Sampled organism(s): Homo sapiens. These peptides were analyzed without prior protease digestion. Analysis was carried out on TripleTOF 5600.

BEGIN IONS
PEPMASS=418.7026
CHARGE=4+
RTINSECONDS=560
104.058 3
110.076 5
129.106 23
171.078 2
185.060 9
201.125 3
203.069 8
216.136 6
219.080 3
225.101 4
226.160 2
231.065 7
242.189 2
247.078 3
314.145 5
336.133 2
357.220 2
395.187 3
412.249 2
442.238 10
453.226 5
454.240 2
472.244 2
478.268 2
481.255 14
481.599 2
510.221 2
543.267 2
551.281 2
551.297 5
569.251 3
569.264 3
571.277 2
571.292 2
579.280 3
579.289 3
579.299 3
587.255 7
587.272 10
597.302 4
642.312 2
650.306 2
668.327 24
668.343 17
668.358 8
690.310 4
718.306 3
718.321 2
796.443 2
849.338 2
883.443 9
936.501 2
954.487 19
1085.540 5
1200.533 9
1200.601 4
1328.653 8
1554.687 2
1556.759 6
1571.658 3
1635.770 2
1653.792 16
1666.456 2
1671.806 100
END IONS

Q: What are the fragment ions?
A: y3 +SHA at 314.145; y5 +KE at 571.277; y6 +P at 668.343; y7 +K at 796.443; y8 +S at 883.443; y8^2 at 442.238; y9 +A at 954.487; y10 +M at 1085.540; y10^2 at 543.267; y11 +D at 1200.601; y12 +K at 1328.653; y13^3 +L at 481.255; y14 +D at 1556.759; b2 +DD at 231.065; b4 +LK at 472.244; b5 +D at 587.272; b6 +M at 718.306; b7^2 +A at 395.187; b10^2 +SKP at 551.281; y6-H2O at 650.306; y9-H2O at 936.501; b4-H2O at 454.240; b5-H2O at 569.251; a2 at 203.069; a6 at 690.310; prec at 1671.806; int DLK at 357.220; int PKESH at 579.289

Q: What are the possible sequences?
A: DDLKDMASKPKESHA
Confidence in the match: very strong, 99%

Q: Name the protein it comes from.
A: Cochlin (COCH, O43405), residues 507 to 521.

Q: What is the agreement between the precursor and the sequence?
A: The deviation from the calculated m/z of 418.7056 is -7.2 ppm.

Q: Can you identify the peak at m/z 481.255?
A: That peak, m/z 481.255, is y13^3: the last 13 residues (LKDMASKPKESHA), charge 3+.